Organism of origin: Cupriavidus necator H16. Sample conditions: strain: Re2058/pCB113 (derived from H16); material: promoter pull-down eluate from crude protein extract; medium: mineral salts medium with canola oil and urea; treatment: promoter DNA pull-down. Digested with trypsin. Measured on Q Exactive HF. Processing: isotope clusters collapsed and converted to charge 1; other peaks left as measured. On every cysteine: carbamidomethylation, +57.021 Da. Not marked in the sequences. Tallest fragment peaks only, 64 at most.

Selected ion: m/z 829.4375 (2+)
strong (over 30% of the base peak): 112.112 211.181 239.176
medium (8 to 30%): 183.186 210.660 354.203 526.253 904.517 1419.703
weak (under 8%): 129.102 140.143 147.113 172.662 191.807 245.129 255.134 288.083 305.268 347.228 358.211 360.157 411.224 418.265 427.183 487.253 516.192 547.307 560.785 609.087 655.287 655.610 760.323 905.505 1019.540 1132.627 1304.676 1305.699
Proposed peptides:
  (+26)-VLDGDLDPFIEASLK (0.85)
Modified residues: an acetaldehyde adduct on the N-terminus | Calculated monoisotopic mass: 1656.8611 Da | Precursor error: -0.4 ppm | Explained intensity: 61% | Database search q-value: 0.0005 | Protein: Peptide chain release factor 2 (prfB, A0AAE5ZBJ8) | Protein's organism: Cupriavidus necator | Observed mass: 1656.860 Da | Order not shown by the fragments: V1-L2, P8-I10, S13-L14
Identified fragments: 129.10 is y1-H2O, 147.11 is y1, 211.18 is a2, 239.18 is b2, 245.13 is int PF, 288.08 is int DGD, 347.23 is y3, 354.20 is b3, 358.21 is int PFI, 360.16 is int DPF, 411.22 is b4, 418.27 is y4, 487.25 is int PFIE, 526.25 is b5, 547.31 is y5, 904.52 is y8, 1019.54 is y9, 1132.63 is y10, 1304.68 is y12, 1419.70 is y13